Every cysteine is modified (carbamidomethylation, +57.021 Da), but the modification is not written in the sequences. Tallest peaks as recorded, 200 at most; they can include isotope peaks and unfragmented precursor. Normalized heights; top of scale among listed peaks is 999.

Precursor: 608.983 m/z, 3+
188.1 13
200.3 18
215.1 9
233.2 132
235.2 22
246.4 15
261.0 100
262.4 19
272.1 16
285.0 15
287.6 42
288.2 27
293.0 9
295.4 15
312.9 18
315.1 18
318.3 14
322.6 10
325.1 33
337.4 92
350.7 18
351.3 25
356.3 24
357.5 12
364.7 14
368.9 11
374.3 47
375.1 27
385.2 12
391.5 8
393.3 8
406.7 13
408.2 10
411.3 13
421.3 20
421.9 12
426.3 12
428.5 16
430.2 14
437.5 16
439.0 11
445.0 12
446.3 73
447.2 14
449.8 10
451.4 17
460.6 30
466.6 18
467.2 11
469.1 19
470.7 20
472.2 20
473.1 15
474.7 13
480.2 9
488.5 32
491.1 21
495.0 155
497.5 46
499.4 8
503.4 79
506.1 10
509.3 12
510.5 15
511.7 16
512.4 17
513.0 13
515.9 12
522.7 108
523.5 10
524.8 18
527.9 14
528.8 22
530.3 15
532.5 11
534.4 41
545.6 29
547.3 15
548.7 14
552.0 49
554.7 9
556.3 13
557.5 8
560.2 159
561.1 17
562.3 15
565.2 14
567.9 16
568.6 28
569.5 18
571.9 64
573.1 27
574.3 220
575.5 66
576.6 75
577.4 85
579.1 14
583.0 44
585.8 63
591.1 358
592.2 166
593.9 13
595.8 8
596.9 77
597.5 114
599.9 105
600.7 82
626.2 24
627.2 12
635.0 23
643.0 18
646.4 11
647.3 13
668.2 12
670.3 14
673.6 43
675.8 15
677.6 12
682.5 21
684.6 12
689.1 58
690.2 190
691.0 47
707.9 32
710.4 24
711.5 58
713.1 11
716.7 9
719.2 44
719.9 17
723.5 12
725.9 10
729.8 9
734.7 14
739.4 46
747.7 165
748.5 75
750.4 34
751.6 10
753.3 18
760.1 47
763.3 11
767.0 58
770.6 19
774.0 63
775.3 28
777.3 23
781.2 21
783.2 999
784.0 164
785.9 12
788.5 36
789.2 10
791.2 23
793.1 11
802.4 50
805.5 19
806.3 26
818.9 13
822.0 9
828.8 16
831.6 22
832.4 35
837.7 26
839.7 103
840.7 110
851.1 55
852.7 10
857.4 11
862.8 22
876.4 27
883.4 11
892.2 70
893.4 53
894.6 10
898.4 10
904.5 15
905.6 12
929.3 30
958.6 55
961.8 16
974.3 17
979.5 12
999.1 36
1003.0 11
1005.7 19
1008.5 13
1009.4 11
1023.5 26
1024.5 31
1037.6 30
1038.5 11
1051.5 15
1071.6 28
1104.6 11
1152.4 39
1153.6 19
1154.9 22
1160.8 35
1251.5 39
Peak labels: a2 at 233.2, b2 at 261.0, y6 2+ at 337.4, y3 at 374.3, y13 3+ at 522.7, y14 3+ at 560.2, y5 at 574.3, y11 2+ at 690.2, y12 2+ at 747.7, y13 2+ at 783.2, y7 at 788.5, y14 2+ at 839.7, b8 at 1037.6, b8 M+1 at 1038.5, b9 at 1152.4, b9 M+1 at 1153.6, b10 at 1251.5
Peptide: FLADKFEWDVAEARK
Estimated probability: 99%
Modifications: none; Elemental formula: C85H125N21O24; Monoisotopic mass: 1823.9206 Da; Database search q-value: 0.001; Protein: Elongation factor 2 (Tb10.70.2650, Q38BE4); Residues: 622-636; Protein's organism: Trypanosoma brucei; Neutral mass: 1823.927 Da; Stretches of unproven order: K5-W8, A11-E12, A13-K15

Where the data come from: The sample originates from Trypanosoma brucei. Sample conditions: material: cell lysate; treatment: affinity pull-down with TbUMSBP2 bait; extract: high-salt eluate, SDS-PAGE gel band, tryptic digest. Digestion enzyme: trypsin. Fragmentation was carried out by CID, with LTQ Orbitrap as the instrument. Expect fragment mass errors of up to 0.5 m/z.